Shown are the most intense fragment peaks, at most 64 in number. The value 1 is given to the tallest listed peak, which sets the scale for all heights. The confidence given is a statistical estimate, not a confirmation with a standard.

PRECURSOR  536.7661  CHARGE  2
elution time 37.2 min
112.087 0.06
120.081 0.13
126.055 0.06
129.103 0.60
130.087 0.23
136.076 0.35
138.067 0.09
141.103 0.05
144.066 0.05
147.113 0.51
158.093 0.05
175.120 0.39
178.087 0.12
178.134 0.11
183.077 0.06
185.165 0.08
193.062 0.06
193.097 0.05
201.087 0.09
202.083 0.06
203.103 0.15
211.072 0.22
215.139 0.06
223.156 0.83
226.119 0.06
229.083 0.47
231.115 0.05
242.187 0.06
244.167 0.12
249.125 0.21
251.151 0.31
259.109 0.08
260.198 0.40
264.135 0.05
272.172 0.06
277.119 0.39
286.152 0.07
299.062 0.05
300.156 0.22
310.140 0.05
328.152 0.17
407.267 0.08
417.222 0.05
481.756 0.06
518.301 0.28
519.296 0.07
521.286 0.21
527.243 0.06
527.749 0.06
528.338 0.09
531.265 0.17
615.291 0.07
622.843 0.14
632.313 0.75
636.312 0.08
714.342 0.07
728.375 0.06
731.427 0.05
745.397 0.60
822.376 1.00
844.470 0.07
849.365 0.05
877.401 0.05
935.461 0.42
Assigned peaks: 175.120 (y1), 521.286 (y4), 636.312 (y5), 822.376 (y7), 935.461 (y8), 251.151 (b2), 158.093 (y1-NH3), 286.152 (y2-NH3), 223.156 (a2), 300.156 (int. IGE), 112.087 (Imm-R-NH3), 120.081 (Imm-F)
Top candidate: HIGEDFAQR - 0.90
Calculated monoisotopic mass: 1071.5098 Da
Explained intensity: 32%
Cleavages seen: 5 of 8
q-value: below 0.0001
Precursor neutral mass: 1071.518 Da

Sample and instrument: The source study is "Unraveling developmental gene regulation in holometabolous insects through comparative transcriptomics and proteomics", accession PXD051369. Species of origin: Bombyx mori. The sample: material: whole animal; time: pupa, day 3 post-pupation; stage: pupa. Proteolytic enzyme: trypsin. The fragmentation method was HCD, and the measurements were made on Orbitrap Exploris 480.